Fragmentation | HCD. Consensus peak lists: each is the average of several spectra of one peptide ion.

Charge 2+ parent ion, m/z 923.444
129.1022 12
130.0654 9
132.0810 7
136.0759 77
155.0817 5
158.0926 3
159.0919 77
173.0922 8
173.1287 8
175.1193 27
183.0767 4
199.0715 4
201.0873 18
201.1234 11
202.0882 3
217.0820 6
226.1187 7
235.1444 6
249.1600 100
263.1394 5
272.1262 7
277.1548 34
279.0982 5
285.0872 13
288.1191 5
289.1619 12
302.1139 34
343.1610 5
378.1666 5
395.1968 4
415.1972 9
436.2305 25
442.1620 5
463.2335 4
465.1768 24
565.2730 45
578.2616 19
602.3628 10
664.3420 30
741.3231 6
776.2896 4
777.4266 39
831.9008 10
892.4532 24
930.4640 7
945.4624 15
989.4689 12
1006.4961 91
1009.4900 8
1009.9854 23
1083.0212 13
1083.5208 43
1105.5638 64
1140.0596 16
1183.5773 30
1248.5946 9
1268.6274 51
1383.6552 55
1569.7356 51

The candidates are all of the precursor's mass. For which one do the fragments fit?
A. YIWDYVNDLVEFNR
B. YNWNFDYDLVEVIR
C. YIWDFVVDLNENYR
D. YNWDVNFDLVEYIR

YIWDYVNDLVEFNR, listed as A. The counts of b and y ions that match are 16 for A, 2 for B, 7 for C and 1 for D.

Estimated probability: 99%
Peak identities: immonium Y at 136.0759, y1-NH3 at 158.0926, immonium W at 159.0919, y1 at 175.1193, internal YV-CO at 235.1444, a2 at 249.1600, internal YV at 263.1394, b2 at 277.1548, internal DY at 279.0982, y2 at 289.1619, internal WD at 302.1139, internal NDL at 343.1610, internal DYV at 378.1666, internal IWD at 415.1972, y3 at 436.2305, b3 at 463.2335, internal WDY at 465.1768, y4 at 565.2730, b4 at 578.2616, y5 at 664.3420, b5 at 741.3231, y6 at 777.4266, y7 at 892.4532, y8-NH3 at 989.4689, y8 at 1006.4961, y9 at 1105.5638, y10 at 1268.6274, y11 at 1383.6552, y12 at 1569.7356